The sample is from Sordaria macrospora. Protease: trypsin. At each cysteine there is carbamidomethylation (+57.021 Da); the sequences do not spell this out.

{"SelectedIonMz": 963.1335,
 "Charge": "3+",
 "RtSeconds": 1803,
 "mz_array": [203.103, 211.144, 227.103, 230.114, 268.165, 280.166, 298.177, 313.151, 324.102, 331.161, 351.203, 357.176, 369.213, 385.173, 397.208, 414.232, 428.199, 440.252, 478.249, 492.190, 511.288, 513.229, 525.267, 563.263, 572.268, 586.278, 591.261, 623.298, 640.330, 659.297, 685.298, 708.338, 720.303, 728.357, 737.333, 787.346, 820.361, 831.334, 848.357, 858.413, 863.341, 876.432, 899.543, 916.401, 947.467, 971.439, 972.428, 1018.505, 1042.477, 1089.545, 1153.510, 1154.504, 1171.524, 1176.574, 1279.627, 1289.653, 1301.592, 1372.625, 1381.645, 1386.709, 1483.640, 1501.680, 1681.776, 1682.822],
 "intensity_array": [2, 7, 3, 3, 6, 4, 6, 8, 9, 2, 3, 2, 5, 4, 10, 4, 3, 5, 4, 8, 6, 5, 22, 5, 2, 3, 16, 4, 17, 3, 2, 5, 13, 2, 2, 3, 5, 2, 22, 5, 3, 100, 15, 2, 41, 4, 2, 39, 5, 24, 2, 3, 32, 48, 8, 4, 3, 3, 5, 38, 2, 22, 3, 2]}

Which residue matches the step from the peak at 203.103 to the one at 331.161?
The separation is 128.058, consistent with glutamine (Q) at residue mass 128.059.

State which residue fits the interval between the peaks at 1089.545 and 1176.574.
Spacing 87.029 -> serine (S), residue mass 87.032.

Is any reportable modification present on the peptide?
No modification to report.

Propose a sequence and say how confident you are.
TTQPSAEQSKQDAEPLSAAAPATEETTK
Match confidence: near certain, 99%

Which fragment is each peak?
  203.103 b2+
  211.144 int. PL
  227.103 int. EP
  230.114 int. TQ
  280.166 int. PLS-H2O
  298.177 int. PLS
  313.151 b3-H2O+
  331.161 b3+
  369.213 int. PLSA
  385.173 int. PSAE
  440.252 int. PLSAA
  478.249 y4+
  511.288 int. PLSAAA
  513.229 int. PSAEQ
  586.278 b6+
  708.338 y6+
  858.413 y8-H2O+
  876.432 y8+
  947.467 y9+
  1018.505 y10+
  1089.545 y11+
  1176.574 y12+
  1289.653 y13+
  1301.592 b12+
  1372.625 b13+
  1386.709 y14+
  1483.640 b14-H2O+
  1501.680 b14+

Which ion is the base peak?
m/z 876.432 is assigned as y8+, that is, the last 8 residues (PATEETTK), charge 1+.